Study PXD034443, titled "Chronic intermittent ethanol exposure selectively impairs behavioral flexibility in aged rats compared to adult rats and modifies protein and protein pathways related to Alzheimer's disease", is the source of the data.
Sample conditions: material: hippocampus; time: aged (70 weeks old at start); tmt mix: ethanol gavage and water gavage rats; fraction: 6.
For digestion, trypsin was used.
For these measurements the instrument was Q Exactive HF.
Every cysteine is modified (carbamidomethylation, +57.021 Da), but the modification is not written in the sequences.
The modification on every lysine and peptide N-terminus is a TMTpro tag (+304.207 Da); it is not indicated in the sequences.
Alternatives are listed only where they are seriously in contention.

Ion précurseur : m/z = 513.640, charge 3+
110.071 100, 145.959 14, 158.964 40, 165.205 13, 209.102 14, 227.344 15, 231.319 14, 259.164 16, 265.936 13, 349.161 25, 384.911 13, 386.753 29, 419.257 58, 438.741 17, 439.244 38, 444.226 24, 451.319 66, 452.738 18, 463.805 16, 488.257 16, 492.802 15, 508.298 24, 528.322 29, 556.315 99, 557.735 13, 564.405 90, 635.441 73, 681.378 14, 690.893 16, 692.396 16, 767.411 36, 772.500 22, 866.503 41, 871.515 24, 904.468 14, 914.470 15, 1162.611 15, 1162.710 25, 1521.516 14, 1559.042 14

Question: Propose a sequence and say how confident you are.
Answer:
* NHPNHALK (prob. 0.99)

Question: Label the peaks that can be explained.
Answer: immonium H 110.071, int(HA) 209.102, int(HPN) 349.161, y4++ 386.753, b1 419.257, b5-NH3++ 444.226, y1 451.319, b5++ 452.738, b6++ 488.257, a2 528.322, b2 556.315, y2 564.405, y3 635.441, b4 767.411, y4 772.500, b5 904.468